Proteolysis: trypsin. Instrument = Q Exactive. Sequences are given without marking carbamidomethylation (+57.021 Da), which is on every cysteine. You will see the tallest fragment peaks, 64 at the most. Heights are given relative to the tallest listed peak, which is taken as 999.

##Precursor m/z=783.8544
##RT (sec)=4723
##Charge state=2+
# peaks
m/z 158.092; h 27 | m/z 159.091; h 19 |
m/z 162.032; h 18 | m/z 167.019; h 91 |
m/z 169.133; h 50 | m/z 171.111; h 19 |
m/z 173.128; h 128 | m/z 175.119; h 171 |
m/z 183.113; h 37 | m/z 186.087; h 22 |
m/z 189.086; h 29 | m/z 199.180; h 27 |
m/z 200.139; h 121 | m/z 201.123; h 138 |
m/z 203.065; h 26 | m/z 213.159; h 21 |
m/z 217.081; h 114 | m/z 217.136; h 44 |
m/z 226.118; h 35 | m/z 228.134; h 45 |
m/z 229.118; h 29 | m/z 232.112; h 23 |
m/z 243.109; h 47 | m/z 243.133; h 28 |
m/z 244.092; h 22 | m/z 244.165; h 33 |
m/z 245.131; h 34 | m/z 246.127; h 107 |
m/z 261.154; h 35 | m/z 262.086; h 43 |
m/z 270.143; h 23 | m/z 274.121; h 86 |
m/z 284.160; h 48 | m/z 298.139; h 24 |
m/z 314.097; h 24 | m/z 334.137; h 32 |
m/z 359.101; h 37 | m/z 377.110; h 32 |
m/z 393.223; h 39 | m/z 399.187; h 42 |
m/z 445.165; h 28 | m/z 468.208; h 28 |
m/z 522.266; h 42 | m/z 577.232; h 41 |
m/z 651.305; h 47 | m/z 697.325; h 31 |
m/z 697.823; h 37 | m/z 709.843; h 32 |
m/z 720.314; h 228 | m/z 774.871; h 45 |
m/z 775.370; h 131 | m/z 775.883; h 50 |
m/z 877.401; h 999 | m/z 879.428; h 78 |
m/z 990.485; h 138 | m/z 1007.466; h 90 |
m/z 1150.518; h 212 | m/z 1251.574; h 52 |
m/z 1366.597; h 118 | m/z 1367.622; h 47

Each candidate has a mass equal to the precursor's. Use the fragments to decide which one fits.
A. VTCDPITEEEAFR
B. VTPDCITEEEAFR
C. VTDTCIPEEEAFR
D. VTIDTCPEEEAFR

C; VTDTCIPEEEAFR. Matched ions (b and y): 6 for A, 6 for B, 11 for C and 7 for D.

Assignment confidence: 90%
Fragment annotation: y1-NH3 at 158.092 | a2 at 173.128 | y1 at 175.119 | b2-H2O at 183.113 | TD-CO internal at 189.086 | b2 at 201.123 | TD internal at 217.081 | CI-CO internal at 246.127 | TC internal at 262.086 | CI internal at 274.121 | b3-H2O at 298.139 | DTC-H2O internal at 359.101 | DTC internal at 377.110 | y3 at 393.223 | b4-H2O at 399.187 | y4 at 522.266 | b5 at 577.232 | y5 at 651.305 | y7 at 877.401 | y8 at 990.485 | y9 at 1150.518 | y10 at 1251.574 | y11 at 1366.597